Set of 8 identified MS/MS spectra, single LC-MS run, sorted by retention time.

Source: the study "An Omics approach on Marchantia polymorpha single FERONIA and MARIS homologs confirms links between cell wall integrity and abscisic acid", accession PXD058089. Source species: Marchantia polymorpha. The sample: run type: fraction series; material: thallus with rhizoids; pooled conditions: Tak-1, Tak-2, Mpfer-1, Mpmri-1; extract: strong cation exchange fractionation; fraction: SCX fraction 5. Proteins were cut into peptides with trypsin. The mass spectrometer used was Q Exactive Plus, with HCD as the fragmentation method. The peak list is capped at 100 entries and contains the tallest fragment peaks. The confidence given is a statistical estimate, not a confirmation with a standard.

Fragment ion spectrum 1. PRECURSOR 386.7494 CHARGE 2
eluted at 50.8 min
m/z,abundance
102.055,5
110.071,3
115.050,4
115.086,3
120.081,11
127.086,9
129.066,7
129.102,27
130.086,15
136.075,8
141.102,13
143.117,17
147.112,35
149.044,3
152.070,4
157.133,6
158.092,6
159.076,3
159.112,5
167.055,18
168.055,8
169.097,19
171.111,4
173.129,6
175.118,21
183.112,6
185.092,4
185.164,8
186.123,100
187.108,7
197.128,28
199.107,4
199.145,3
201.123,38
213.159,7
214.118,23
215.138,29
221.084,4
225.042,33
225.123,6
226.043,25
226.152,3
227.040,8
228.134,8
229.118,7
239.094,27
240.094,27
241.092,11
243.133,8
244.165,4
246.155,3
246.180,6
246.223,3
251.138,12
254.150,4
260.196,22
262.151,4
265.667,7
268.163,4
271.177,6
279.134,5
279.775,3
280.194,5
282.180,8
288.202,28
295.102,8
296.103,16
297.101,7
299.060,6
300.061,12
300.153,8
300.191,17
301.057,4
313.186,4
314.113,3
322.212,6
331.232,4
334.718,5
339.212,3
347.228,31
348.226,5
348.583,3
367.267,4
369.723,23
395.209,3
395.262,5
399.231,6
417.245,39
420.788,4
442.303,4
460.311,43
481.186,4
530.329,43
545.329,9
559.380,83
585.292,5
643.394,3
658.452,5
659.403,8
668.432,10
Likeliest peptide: NVVLSLK, 0.99
What each peak is: {"a2": 186.123, "y5": 559.380, "y4": 460.311, "y1": 147.112, "y3": 347.228, "y1-H2O": 129.102, "b2": 214.118, "y2": 260.196, "internal VLS": 300.191, "y1-NH3": 130.086, "internal VLS-H2O": 282.180, "y5++": 280.194, "y6": 658.452, "b3": 313.186, "y4-H2O": 442.303}

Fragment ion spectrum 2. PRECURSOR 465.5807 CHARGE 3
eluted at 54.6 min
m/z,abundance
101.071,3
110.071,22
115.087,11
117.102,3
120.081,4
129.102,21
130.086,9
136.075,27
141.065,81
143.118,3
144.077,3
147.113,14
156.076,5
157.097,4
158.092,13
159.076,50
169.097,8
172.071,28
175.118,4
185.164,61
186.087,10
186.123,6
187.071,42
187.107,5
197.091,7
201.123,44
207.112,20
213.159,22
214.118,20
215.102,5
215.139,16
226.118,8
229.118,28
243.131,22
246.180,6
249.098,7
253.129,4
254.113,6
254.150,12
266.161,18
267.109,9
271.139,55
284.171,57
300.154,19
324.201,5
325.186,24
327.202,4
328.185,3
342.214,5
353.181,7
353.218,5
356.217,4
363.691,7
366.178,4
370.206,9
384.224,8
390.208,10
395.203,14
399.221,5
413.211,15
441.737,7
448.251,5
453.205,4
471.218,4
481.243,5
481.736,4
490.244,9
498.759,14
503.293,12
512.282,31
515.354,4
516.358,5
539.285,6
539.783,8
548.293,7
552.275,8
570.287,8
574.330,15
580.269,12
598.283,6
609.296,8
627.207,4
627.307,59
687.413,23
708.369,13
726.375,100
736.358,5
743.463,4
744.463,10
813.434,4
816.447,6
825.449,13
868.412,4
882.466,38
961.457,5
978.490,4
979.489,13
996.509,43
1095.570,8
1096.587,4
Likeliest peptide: ADIVNGVVDVEHK, 0.99
What each peak is: {"y6": 726.375, "internal IV-CO": 185.164, "y5": 627.307, "y2": 284.171, "internal VNG": 271.139, "a2": 159.076, "internal DI-CO": 201.123, "y9": 996.509, "b2": 187.071, "y8": 882.466, "y4": 512.282, "internal NG": 172.071, "internal DI": 229.118, "imm(H)": 110.071, "internal IV": 213.159, "y1-H2O": 129.102, "y3++": 207.112, "internal VN": 214.118, "b3": 300.154, "y2-H2O": 266.161, "y3": 413.211, "y1": 147.113, "y9++": 498.759, "y3-H2O": 395.203, "y6-H2O": 708.369, "y7": 825.449, "y9-NH3": 979.489, "internal EH": 267.109, "y9-NH3++": 490.244, "y1-NH3": 130.086, "internal VNGV": 370.206, "b6-H2O": 552.275, "y10": 1095.570, "y5-H2O": 609.296, "y10-NH3++": 539.783, "internal IVNG": 384.224, "b6": 570.287, "y6++": 363.691, "y10++": 548.293, "y8++": 441.737, "internal EH-H2O": 249.098, "internal VN-CO": 186.123, "y10-H2O++": 539.285, "b4": 399.221, "internal VD-CO": 187.107, "internal VD": 215.102, "internal IVN": 327.202, "internal VEH": 366.178, "internal GV": 157.097, "y9-H2O": 978.490, "internal NG-CO": 144.077, "internal DIV": 328.185}

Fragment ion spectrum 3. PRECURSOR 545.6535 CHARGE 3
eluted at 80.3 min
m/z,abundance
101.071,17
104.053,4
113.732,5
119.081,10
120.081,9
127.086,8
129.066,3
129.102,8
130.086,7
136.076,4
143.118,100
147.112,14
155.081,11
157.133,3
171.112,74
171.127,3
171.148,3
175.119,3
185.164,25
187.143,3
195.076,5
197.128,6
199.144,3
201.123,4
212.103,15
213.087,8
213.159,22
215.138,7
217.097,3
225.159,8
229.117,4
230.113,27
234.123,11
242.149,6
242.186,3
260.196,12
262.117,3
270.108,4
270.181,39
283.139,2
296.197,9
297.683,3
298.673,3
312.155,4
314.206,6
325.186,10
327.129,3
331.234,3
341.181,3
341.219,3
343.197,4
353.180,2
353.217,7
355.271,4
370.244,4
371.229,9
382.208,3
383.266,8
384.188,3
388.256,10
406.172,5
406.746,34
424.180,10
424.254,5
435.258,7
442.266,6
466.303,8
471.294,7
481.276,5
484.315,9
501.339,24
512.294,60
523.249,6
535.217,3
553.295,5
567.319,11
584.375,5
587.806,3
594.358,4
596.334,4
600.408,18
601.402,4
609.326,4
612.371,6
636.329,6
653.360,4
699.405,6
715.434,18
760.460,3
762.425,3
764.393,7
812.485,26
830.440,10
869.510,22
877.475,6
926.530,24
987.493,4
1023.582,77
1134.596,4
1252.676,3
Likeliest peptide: AVVITQPGGPDVLQLK, 0.99
What each peak is: {"a2": 143.118, "y10": 1023.582, "b2": 171.112, "y10++": 512.294, "b3": 270.181, "y7++": 406.746, "internal TQ": 230.113, "y7": 812.485, "internal VI-CO": 185.164, "y9": 926.530, "y4": 501.339, "y8": 869.510, "internal VI": 213.159, "y5": 600.408, "y6": 715.434, "imm(Q)": 101.071, "internal PGG": 212.103, "y1": 147.112, "y2": 260.196, "y11-H2O++": 567.319, "internal PG": 155.081, "internal ITQ-H2O": 325.186, "y3": 388.256, "internal PGGPD": 424.180, "internal VIT-H2O": 296.197, "b5": 484.315, "y3-NH3": 371.229, "b4": 383.266, "internal PG-CO": 127.086, "b5-H2O": 466.303, "internal PD": 213.087, "y1-H2O": 129.102, "y8++": 435.258, "y1-NH3": 130.086, "internal IT": 215.138, "internal VIT": 314.206, "internal VITQ": 442.266, "internal IT-H2O": 197.128, "b6": 612.371, "internal LQ": 242.149, "internal PGGPDV": 523.249, "internal PDVLQ": 553.295, "y3-H2O": 370.244, "internal GPD": 270.108, "internal ITQ": 343.197, "b6-H2O": 594.358, "a4": 355.271, "internal PDV": 312.155, "internal VV": 199.144, "internal VLQ": 341.219, "internal TQPG": 384.188, "a3": 242.186, "internal GGPD": 327.129, "internal IT-CO": 187.143, "internal VV-CO": 171.148, "internal QPG": 283.139}
Apparently also in the isolation window: NFMDLPNIK, charge 2, m/z 546.28; its peaks: b2 262.117, y4 471.294, y5 584.375, y6 699.405, y7 830.440

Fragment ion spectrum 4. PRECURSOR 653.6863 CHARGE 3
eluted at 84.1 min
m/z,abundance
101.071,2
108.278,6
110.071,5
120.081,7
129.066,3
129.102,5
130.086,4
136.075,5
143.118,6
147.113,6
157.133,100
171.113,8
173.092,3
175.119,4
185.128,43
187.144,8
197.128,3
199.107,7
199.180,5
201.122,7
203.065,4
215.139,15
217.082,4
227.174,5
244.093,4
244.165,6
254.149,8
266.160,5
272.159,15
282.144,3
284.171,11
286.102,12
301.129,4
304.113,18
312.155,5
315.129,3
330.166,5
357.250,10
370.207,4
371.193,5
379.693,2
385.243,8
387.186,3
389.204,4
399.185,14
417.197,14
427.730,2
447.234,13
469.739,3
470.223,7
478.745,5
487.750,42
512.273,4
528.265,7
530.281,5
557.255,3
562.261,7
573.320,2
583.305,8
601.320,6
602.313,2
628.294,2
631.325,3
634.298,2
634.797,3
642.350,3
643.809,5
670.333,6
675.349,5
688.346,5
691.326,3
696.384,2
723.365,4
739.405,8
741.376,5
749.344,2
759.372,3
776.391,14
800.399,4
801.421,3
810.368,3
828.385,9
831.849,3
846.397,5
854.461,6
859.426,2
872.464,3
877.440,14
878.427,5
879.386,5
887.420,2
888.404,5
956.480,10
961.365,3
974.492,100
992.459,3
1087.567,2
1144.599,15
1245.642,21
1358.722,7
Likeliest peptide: ALSDTIITGIPTTLDYHK, 0.99
What each peak is: {"a2": 157.133, "y8": 974.492, "b2": 185.128, "y8++": 487.750, "y11": 1245.642, "internal SDT": 304.113, "b3": 272.159, "y10": 1144.599, "internal TI": 215.139, "internal LSDT": 417.197, "y6": 776.391, "y7": 877.440, "y3": 447.234, "internal SDT-H2O": 286.102, "y2": 284.171, "y8-H2O": 956.480, "internal IITG": 385.243, "internal TI-CO": 187.144, "b3-H2O": 254.149, "b6-H2O": 583.305, "internal GI": 171.113, "y4": 562.261, "y12": 1358.722, "internal LS": 201.122, "b5-H2O": 470.223, "internal PTTLD": 528.265, "internal PT": 199.107, "y1": 147.113, "b9-H2O": 854.461, "b6": 601.320, "a3": 244.165, "internal GI-CO": 143.118, "imm(Y)": 136.075, "internal II-CO": 199.180, "y1-H2O": 129.102, "internal II": 227.174, "internal DTI-H2O": 312.155, "y8-H2O++": 478.745, "imm(H)": 110.071, "internal DTI": 330.166, "y2-H2O": 266.160, "y5": 675.349, "internal DT": 217.082, "internal SD": 203.065, "y1-NH3": 130.086, "internal YH": 301.129, "b9": 872.464, "internal PTTLDY": 691.326, "b4": 387.186, "internal TI-H2O": 197.128, "y6-NH3": 759.372, "y7-H2O": 859.426, "y9": 1087.567, "y6-H2O++": 379.693, "a6": 573.320}

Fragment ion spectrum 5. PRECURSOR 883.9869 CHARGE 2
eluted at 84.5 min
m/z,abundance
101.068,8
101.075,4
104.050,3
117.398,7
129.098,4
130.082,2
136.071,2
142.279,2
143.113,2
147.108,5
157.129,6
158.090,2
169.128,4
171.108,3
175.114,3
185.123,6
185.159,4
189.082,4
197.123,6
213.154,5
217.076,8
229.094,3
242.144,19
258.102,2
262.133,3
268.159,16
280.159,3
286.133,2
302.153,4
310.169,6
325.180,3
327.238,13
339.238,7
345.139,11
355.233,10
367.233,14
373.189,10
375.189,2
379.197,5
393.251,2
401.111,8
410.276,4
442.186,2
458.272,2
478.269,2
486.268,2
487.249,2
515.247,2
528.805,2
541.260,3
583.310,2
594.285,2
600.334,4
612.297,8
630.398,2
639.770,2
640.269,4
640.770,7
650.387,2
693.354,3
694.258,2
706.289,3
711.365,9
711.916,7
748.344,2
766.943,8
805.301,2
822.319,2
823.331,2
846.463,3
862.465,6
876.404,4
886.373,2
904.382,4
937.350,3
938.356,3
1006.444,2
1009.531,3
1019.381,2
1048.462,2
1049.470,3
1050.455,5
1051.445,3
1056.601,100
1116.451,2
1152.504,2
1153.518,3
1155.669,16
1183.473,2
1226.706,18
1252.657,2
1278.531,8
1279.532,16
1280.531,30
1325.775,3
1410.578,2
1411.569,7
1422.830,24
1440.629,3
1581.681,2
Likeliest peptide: SEQPVAVPLSEAITAVR, 0.90
What each peak is: {"y10": 1056.601, "y14": 1422.830, "y12": 1226.706, "y11": 1155.669, "internal PVAV": 367.233, "b3": 345.139, "b7": 711.365, "y15-H2O++": 766.943, "b6": 612.297, "y14++": 711.916, "b5": 541.260, "y13": 1325.775, "b7-H2O": 693.354, "y8": 846.463, "b6-H2O": 594.285, "y10++": 528.805, "y1-NH3": 158.090}

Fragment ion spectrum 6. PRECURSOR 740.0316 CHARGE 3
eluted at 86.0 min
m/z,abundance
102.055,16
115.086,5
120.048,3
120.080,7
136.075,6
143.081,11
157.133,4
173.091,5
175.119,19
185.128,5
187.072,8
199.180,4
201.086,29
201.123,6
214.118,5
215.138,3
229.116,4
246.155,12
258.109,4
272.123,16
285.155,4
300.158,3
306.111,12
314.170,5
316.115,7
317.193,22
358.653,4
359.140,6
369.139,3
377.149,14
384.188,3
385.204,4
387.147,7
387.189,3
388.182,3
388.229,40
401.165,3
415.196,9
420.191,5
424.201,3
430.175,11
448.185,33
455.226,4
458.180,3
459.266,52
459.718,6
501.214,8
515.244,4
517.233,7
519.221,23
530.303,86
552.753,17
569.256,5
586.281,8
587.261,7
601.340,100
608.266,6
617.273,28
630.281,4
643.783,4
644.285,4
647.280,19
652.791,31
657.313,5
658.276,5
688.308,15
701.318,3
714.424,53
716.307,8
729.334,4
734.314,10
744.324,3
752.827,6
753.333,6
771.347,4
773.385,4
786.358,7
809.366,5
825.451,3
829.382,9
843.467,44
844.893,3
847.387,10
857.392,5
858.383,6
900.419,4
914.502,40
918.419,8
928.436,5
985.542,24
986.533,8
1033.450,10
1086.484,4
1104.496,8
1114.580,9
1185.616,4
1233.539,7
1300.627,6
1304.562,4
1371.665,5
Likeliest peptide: ASM[Oxidation]AAAQSLADAEAAELAAAAAAR, 0.99
What each peak is: {"y7": 601.340, "y6": 530.303, "y8": 714.424, "y5": 459.266, "y9": 843.467, "y10": 914.502, "y4": 388.229, "b5": 448.185, "internal AE": 201.086, "y11": 985.542, "b6": 519.221, "y3": 317.193, "b7": 647.280, "y1": 175.119, "imm(E)": 102.055, "internal AEA": 272.123, "b4": 377.149, "y2": 246.155, "b3": 306.111, "b5-H2O": 430.175, "internal AA": 143.081, "b11": 1033.450, "b8": 734.314, "y12": 1114.580, "b9-H2O": 829.382, "internal AD": 187.072, "b8-H2O": 716.307, "b12": 1104.496, "b6-H2O": 501.214, "b13": 1233.539, "internal ADAE": 387.147, "internal DAE": 316.115, "internal SL": 201.123, "b4-H2O": 359.140, "internal AA-CO": 115.086, "internal LA": 185.128, "a5": 420.191, "internal AE-CO": 173.091, "internal AEL": 314.170, "internal AAA": 214.118, "y13": 1185.616, "b10-H2O": 900.419, "internal LA-CO": 157.133, "b6-CH4SO": 455.226, "internal AAEL": 385.204, "internal ADA": 258.109, "internal AAAA": 285.155, "b12-H2O": 1086.484, "internal SLAD": 387.189, "b5-CH4SO": 384.188, "internal EAAE": 401.165, "y9-H2O": 825.451}

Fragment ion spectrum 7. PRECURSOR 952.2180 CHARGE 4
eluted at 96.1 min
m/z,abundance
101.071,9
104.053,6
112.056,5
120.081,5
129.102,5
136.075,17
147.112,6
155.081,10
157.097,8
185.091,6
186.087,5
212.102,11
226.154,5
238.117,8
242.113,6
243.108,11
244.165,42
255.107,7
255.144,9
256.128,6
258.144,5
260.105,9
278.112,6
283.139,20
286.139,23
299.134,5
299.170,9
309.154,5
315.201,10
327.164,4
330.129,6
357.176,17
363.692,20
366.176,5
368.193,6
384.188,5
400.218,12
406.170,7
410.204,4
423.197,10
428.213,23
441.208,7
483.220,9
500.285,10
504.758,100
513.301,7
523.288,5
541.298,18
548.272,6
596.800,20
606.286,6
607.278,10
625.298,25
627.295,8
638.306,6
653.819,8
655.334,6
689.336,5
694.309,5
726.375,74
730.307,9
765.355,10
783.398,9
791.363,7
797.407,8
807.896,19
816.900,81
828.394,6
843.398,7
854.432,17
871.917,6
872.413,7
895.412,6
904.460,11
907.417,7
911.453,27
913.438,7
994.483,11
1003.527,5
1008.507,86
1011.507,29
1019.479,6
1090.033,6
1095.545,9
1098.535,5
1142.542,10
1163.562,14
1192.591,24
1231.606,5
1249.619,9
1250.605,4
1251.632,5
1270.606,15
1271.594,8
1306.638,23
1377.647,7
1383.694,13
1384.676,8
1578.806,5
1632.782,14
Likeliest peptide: DGIAALNQEVMQLGQSLYNQPGTAGGPSPGGAPEGGAAPK, 0.99
What each peak is: {"y12++": 504.758, "y12": 1008.507, "y20++": 816.900, "y8": 726.375, "y2": 244.165, "b10": 1011.507, "y11": 911.453, "y14": 1192.591, "y16": 1306.638, "b3": 286.139, "b5": 428.213, "y8++": 363.692, "y14++": 596.800, "internal QPG": 283.139, "y20-H2O++": 807.896, "b6": 541.298, "imm(Y)": 136.075, "y10": 854.432, "b4": 357.176, "b12": 1270.606, "y20": 1632.782, "b13": 1383.694, "a5": 400.218, "internal NQ": 243.108, "b10-NH3": 994.483, "internal GGP": 212.102, "y3": 315.201, "y6": 500.285, "internal PG": 155.081, "b11": 1142.542, "imm(Q)": 101.071, "internal MQ": 260.105, "y15": 1249.619, "internal ALN": 299.170, "internal PEGGAA": 483.220, "b8": 783.398, "y13": 1095.545, "internal PGT-H2O": 238.117, "internal PS-CO": 157.097, "y16++": 653.819, "y9": 797.407, "y21-NH3++": 872.413, "a6": 513.301, "internal PGTAGG": 441.208, "internal YNQ": 406.170, "internal GPS": 242.113, "b9-NH3": 895.412, "b7": 655.334, "y13++": 548.272, "internal PS": 185.091, "y21-H2O++": 871.917, "y23++": 1019.479, "internal PGT": 256.128, "internal YN": 278.112, "b7-NH3": 638.306, "imm(M)": 104.053, "y1": 147.112, "internal QPGT": 384.188, "y17++": 689.336, "y15-H2O": 1231.606, "internal GQ": 186.087, "internal GGPS": 299.134, "b6-H2O": 523.288, "a3": 258.144, "y2-H2O": 226.154, "y1-H2O": 129.102, "b5-H2O": 410.204, "internal PGTA": 327.164}

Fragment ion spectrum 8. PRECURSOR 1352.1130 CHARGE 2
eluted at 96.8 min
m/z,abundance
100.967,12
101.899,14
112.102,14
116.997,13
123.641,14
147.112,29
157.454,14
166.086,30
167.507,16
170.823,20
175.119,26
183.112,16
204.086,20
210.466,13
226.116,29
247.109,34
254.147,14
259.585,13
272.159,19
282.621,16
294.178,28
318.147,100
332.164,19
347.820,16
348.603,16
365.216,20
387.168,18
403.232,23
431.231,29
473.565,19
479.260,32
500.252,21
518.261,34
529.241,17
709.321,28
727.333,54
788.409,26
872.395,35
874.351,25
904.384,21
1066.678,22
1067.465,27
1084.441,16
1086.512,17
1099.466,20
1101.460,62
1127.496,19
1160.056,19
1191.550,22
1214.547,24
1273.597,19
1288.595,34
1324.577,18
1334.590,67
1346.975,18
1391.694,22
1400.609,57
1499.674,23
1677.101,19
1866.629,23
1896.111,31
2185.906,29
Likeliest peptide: VM[Oxidation]ALSPDMDDIVDAINDGDYTAAFK, 0.90
What each peak is: {"b3": 318.147, "y10": 1101.460, "y13": 1400.609, "y8": 872.395, "b2": 247.109, "b5": 518.261, "y20": 2185.906, "b4": 431.231, "y1": 147.112, "y2": 294.178, "y11": 1214.547, "a4": 403.232, "y14": 1499.674, "b5-H2O": 500.252, "y3": 365.216, "internal ALS": 272.159, "internal M[Oxidation]AL": 332.164, "y10-NH3": 1084.441, "b2-CH4SO": 183.112, "b3-CH4SO": 254.147}